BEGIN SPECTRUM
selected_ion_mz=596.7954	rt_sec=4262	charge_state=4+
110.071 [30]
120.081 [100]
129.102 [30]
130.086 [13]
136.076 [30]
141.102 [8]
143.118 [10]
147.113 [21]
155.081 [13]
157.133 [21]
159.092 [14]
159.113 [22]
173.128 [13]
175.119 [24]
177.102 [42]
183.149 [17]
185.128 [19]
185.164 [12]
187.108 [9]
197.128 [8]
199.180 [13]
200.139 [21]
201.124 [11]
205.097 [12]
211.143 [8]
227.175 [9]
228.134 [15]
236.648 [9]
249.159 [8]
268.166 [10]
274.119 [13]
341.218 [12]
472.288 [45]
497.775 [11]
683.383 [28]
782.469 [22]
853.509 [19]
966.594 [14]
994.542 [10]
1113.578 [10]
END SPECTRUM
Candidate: GFSVIGWYHSHPAFDPNPSLR (90%)
Modified residues: none
Mass error: +1.1 ppm
Share of listed intensity explained: 56%
Cleavages seen: 5 of 20
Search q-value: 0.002
Source protein: Deubiquitinase MYSM1 (MYSM1, Q5VVJ2)
Position in protein: 648-668
Annotated peaks:
175.119  y1
472.288  y4
236.648  y4++
683.383  y6
1113.578  y10
205.097  b2
228.134  y4-NH3++
274.119  b3-H2O
177.102  a2
159.113  internal SV-CO
173.128  internal SL-CO
187.108  internal SV
201.124  internal SL
110.071  H immonium
120.081  F immonium
136.076  Y immonium
159.092  W immonium
Further peaks fit a co-eluting peptide: NLIAPIFLHR, charge 2, m/z 597.36; its peaks: b3 341.218, y6 782.469, y7 853.509, y8 966.594

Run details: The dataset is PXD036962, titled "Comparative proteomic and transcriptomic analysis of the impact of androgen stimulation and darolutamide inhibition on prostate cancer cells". Origin (species): Homo sapiens. Sample conditions: strain: VCaP; material: prostate cancer cell line. Digested with trypsin. Instrument used: Q Exactive Plus. Fragmentation used: HCD.